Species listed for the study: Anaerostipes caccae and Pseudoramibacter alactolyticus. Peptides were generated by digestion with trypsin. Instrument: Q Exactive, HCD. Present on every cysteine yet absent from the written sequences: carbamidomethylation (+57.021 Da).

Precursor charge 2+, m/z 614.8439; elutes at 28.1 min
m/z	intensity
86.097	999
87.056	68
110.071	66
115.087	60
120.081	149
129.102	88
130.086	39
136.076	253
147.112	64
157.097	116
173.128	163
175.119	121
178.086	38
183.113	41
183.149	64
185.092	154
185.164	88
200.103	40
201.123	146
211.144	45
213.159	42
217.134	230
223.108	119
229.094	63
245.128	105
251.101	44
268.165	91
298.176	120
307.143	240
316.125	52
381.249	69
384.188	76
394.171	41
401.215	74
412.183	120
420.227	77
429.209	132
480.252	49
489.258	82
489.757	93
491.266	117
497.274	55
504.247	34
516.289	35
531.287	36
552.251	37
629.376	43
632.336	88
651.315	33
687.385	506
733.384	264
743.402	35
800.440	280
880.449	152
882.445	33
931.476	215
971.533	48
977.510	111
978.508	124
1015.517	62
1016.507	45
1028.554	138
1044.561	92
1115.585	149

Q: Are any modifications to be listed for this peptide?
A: No, nothing to report.

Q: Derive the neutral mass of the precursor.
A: A neutral mass of 1227.673 Da follows from (m/z − 1.00728) × 2.

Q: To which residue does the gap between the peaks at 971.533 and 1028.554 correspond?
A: Here the gap is 57.021, a match for glycine (G) with its residue mass of 57.021.

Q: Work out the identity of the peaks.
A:
imm L/I	86.097
y6	687.385
y2	307.143
a2	173.128
y11	1115.585
b2	201.123
y10	1028.554
b5	429.209
b5-NH3	412.183
y4	491.266
int. PVA	268.165
y1-H2O	129.102
y3	420.227
a5	401.215
int. LPVA	381.249
imm N	87.056
y1	147.112
int. GGN	229.094
int. SGGN	316.125
y9	971.533
b2-H2O	183.113
y1-NH3	130.086

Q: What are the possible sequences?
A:
1. ISGGNLPVAICK - 0.90

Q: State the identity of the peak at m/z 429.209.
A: For m/z 429.209, the assignment is b5: the first 5 residues (ISGGN), charge 1+.

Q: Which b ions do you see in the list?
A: b2 and b5.

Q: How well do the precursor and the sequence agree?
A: The calculated m/z is 614.8395, so the error is +7.1 ppm.

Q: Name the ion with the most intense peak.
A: m/z 86.097 is identified as imm L/I, representing the immonium ion of leucine or isoleucine.